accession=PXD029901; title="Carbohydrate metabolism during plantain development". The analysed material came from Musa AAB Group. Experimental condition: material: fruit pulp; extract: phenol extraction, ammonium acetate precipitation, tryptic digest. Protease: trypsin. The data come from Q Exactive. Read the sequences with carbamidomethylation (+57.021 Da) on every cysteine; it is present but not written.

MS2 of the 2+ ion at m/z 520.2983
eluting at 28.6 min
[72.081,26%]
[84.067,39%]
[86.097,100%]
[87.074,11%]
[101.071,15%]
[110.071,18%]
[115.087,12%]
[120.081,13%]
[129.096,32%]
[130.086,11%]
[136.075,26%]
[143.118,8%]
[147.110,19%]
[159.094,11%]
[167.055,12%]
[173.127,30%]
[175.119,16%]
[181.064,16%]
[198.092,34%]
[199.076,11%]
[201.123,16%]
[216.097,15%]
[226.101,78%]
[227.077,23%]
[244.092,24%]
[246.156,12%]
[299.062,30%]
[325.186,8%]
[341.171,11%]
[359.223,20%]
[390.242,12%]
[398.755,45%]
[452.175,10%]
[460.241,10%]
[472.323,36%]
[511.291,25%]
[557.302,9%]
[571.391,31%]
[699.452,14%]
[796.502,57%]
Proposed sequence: QDPQVLLAR
Estimated confidence: 99%
Formula: C45H78N14O14; Precursor mass error: -0.1 ppm; Intensity explained: 47%; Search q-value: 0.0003; Measured neutral mass: 1038.582 Da
Ions assigned: imm. V = 72.08 | imm. L/I = 86.10 | a1+ = 101.07 | y1+ = 175.12 | a2+ = 216.10 | b2+ = 244.09 | y2+ = 246.16 | internal PQV = 325.19 | y7-NH3++ = 390.24 | y7++ = 398.76 | b4-NH3+ = 452.18 | y4+ = 472.32 | precursor-H2O++ = 511.29 | y5+ = 571.39 | y6+ = 699.45 | y7+ = 796.50